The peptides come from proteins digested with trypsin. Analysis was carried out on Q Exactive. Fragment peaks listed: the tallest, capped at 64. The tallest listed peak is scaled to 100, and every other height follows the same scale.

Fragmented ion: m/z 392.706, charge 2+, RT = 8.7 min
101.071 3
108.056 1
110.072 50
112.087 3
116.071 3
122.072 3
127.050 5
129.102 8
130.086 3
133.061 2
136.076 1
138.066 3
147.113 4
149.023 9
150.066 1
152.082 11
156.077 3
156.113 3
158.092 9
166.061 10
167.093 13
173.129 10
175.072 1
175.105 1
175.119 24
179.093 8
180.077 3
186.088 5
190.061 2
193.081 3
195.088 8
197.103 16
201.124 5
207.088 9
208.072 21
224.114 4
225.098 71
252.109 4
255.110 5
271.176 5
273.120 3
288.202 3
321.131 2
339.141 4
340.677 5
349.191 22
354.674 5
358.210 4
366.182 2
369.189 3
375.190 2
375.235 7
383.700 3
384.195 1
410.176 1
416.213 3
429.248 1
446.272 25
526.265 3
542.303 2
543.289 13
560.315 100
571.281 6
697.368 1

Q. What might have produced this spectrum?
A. SHNASLR
ID confidence: 0.99

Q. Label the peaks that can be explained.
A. 110.072 immonium H, 112.087 immonium R-NH3, 158.092 y1-NH3, 173.129 internal SL-CO, 175.119 y1, 186.088 internal NA, 197.103 a2, 201.124 internal SL, 207.088 b2-H2O, 224.114 internal HN-CO, 225.098 b2, 252.109 internal HN, 255.110 internal NAS-H2O, 271.176 y2-NH3, 273.120 internal NAS, 288.202 y2, 321.131 b3-H2O, 339.141 b3, 340.677 y6-NH3++, 349.191 y6++, 358.210 y3-NH3, 375.235 y3, 383.700 parent-H2O++, 384.195 parent-NH3++, 410.176 b4, 429.248 y4-NH3, 446.272 y4, 542.303 y5-H2O, 543.289 y5-NH3, 560.315 y5, 697.368 y6

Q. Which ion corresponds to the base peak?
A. Ion: y5. m/z: 560.315. Corresponds to the last 5 residues (NASLR), charge 1+.

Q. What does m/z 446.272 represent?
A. The peak at m/z 446.272 is the ion y4, which here means the last 4 residues (ASLR), charge 1+.

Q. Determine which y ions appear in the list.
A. y1, y2, y3, y4, y5 and y6.

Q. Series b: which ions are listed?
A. b2, b3 and b4.